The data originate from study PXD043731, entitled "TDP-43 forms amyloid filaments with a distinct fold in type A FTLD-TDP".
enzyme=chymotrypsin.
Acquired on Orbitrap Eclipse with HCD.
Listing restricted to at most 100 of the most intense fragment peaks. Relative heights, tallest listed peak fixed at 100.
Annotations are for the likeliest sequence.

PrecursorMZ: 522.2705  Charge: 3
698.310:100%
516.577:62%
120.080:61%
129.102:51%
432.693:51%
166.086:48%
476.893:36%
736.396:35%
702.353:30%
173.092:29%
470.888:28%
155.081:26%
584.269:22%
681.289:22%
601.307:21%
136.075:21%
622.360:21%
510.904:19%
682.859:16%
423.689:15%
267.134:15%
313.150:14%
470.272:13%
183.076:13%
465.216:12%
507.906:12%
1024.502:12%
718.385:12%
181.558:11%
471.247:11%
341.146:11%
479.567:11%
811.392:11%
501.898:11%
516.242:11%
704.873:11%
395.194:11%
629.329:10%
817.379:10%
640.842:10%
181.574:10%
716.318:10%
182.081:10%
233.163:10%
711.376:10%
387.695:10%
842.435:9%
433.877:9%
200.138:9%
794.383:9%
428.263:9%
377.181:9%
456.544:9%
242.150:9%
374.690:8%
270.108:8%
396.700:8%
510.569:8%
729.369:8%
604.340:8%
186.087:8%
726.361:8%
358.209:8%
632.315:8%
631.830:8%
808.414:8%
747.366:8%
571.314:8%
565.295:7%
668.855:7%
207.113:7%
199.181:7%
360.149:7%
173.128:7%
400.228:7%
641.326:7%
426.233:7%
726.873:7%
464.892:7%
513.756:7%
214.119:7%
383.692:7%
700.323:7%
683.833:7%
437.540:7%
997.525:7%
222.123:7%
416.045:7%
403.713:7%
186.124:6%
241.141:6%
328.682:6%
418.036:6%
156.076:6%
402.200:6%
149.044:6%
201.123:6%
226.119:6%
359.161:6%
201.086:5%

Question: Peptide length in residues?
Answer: Number of residues: 14.

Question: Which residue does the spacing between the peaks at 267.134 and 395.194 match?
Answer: Observed difference: 128.060. Matching residue: glutamine (Q). Residue mass: 128.059.

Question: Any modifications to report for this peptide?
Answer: No modifications to list.

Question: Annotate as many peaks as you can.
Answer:
  166.086 y1
  267.134 y2
  395.194 y3
  622.360 y5
  736.396 y6
  682.859 y12(2+)
  718.385 y13(2+)
  201.086 b2
  359.161 b4
  716.318 b7
  377.181 y3-H2O
  604.340 y5-H2O
  183.076 b2-H2O
  270.108 b3-H2O
  341.146 b4-H2O
  584.269 b6-H2O
  698.310 b7-H2O
  811.392 b8-H2O
  1024.502 b10-H2O
  640.842 b12-H2O(2+)
  641.326 b12-NH3(2+)
  173.092 a2
  358.209 internal KQT
  402.200 internal SAKD
  470.272 internal NVKQ
  120.080 imm. F

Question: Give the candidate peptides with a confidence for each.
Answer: EASAKDNINVKQTF [99%]